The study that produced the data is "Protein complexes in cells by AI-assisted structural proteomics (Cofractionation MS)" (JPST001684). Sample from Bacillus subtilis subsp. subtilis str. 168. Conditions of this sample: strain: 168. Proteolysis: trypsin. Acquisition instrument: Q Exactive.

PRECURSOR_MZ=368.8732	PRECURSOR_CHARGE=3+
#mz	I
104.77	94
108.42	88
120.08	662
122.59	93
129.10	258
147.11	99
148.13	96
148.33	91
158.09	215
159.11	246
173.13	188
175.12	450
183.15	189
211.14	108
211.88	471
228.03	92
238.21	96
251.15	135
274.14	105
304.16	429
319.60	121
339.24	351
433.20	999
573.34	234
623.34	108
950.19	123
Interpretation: KPLFSVEER
Reliability: confident
Mods: none | Molecular formula: C50H81N13O15 | Calculated mass: 1103.5975 Da | Mass error: +0.2 ppm | Matched intensity: 59% | Bond coverage: 5 of 8 | Protein match: Phosphopantetheine adenylyltransferase (coaD, O34797) | Protein positions: 43-51 | Protein's organism: Bacillus subtilis | Observed mass: 1103.598 Da | Order not fixed by the main ion series: K1-L3, F4-S5
Explained peaks: 175.12 [y1]; 304.16 [y2]; 433.20 [y3]; 339.24 [b3]; 573.34 [b5]; 158.09 [y1-NH3]; 183.15 [int. PL-CO]; 211.14 [int. PL]; 120.08 [imm(F)]